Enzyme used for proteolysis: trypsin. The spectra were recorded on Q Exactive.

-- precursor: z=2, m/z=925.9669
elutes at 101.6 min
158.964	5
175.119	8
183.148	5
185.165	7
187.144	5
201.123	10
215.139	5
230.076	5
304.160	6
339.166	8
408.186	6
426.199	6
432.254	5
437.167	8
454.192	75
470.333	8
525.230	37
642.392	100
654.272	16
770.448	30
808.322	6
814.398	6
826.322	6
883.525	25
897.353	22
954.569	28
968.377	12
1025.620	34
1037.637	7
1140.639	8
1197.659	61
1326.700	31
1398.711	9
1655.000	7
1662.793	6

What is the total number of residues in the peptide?
Residue count: 17.

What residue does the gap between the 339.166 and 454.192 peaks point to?
For a gap of 115.026, the match is aspartate (D), with residue mass 115.027.

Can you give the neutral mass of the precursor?
1849.919 Da, obtained as 2 × (m/z − 1.00728).

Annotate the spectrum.
y1 +R = 175.119, y2 +E = 304.160, y3 +K = 432.254, y5 +PL = 642.392, y6 +Q = 770.448, y7 +L = 883.525, y8 +A = 954.569, y9 +A = 1025.620, y10 +D = 1140.639, y11 +G = 1197.659, y12 +E = 1326.700, b3 +[Gln->pyro-Glu]-QLN = 339.166, b4 +D = 454.192, b5 +A = 525.230, b6 +E = 654.272, b8 +GD = 826.322, b9 +A = 897.353, b4-NH3 = 437.167, b8-H2O = 808.322, a4 = 426.199, int ND = 230.076

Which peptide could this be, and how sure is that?
[Gln->pyro-Glu]-QLNDAEGDAALQPLKER - 99%

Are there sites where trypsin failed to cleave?
1 altogether: after K15.

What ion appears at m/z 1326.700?
What appears at m/z 1326.700 is y12, namely the last 12 residues (EGDAALQPLKER), charge 1+.

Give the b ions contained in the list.
b3, b4, b5, b6, b8 and b9.

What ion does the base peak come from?
At m/z 642.392 the ion is y5, which denotes the last 5 residues (PLKER), charge 1+.